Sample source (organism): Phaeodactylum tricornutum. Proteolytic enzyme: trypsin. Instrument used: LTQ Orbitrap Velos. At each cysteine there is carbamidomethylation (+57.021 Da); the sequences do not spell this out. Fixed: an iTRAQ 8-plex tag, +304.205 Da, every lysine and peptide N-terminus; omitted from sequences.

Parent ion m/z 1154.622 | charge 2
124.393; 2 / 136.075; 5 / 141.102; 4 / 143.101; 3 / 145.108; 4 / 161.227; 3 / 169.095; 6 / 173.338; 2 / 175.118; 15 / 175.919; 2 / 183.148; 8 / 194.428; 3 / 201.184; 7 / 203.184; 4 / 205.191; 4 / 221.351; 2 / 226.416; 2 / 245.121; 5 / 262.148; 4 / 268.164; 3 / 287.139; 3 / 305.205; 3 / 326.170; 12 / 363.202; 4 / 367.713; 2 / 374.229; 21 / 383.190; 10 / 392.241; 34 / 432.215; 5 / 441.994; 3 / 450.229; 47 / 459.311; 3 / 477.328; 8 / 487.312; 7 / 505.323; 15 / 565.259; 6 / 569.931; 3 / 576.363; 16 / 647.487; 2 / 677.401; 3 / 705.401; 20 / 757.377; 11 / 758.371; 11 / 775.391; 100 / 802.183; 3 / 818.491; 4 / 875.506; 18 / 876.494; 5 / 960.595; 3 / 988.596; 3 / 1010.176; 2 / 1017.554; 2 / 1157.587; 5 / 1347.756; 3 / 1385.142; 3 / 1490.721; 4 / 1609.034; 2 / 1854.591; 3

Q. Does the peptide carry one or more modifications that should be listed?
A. The answer is no.

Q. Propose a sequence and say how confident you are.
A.
1) SIAELGIYPAVDPLDSTSR [99%]

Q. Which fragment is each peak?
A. 136.075 (imm. Y); 141.102 (int. PA-28); 169.095 (int. PA); 175.118 (y1); 245.121 (y2-17); 262.148 (y2); 268.164 (int. PAV); 326.170 (int. DPL); 363.202 (y3); 383.190 (int. PAVD); 392.241 (b1); 432.215 (y4-18); 450.229 (y4); 477.328 (a2); 487.312 (b2-18); 505.323 (b2); 565.259 (y5); 576.363 (b3); 705.401 (b4); 757.377 (y7-18); 758.371 (y7-17); 775.391 (y7); 818.491 (b5); 875.506 (b6); 960.595 (a7); 988.596 (b7); 1157.587 (y11); 1490.721 (y14)